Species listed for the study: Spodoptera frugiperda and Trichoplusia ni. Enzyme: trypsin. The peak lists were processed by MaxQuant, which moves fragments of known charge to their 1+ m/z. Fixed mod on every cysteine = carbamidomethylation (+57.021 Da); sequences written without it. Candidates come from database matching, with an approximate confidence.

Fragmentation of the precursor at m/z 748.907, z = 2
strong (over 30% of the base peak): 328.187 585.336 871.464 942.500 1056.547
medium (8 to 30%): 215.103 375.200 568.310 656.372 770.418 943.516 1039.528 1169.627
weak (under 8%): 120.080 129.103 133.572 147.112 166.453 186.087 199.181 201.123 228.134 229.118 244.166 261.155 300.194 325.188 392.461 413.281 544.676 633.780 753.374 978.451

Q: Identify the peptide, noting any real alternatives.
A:
1. VDILNATNAPLNNK, 99%

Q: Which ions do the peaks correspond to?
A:
147.112  y1 +K
261.155  y2 +N
375.200  y3 +N
585.336  y5 +PL
656.372  y6 +A
770.418  y7 +N
871.464  y8 +T
942.500  y9 +A
1056.547  y10 +N
1169.627  y11 +L
215.103  b2 +VD
328.187  b3 +I
129.103  y1-H2O
568.310  y5-NH3
300.194  a3
186.087  int(NA)
201.123  int(DI-CO)
228.134  int(LN)
229.118  int(DI)
325.188  int(PLN)